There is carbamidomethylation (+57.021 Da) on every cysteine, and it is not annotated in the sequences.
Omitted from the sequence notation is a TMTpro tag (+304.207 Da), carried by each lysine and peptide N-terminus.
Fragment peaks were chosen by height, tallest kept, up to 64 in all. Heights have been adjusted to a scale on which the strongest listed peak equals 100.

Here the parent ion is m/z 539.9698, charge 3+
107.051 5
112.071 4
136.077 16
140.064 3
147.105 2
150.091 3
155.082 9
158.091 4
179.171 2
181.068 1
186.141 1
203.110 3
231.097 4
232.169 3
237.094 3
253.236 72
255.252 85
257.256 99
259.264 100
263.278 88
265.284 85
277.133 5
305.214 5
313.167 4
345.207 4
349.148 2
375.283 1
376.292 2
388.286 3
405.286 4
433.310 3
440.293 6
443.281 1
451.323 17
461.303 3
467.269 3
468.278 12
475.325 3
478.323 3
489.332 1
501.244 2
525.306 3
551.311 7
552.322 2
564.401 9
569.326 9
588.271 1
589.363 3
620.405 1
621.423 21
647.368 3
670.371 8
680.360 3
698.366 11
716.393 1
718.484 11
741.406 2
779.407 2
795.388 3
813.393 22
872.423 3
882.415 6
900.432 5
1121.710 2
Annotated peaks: y1 +K (451.32); y2 +L (564.40); y3 +G (621.42); y4 +P (718.48); b1 +Y (468.28); b2 +T (569.33); b3 +E (698.37); b4 +D (813.39); b5 +S (900.43); y1-H2O (433.31); b2-H2O (551.31); b3-H2O (680.36); b4-H2O (795.39); b5-H2O (882.42); a3 (670.37); immonium Y (136.08); intact tag (305.21)
Best hit: YTEDSPGLK
Estimated probability: 99%
Modifications: only the fixed ones
Formula: C60[13C]14H118N12[15N]4O23
Precursor error: -1.9 ppm
Measured neutral mass: 1616.888 Da
Peptide ends: one end was not made by the enzyme

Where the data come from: The origin of the sample is Cricetulus griseus. Sample conditions: run type: fraction series; strain: CHO-K1 GS; material: cells; extract: tryptic peptides, high pH reversed-phase fraction; fraction: fraction 2. The protease used was trypsin. Acquisition was done on timsTOF Pro.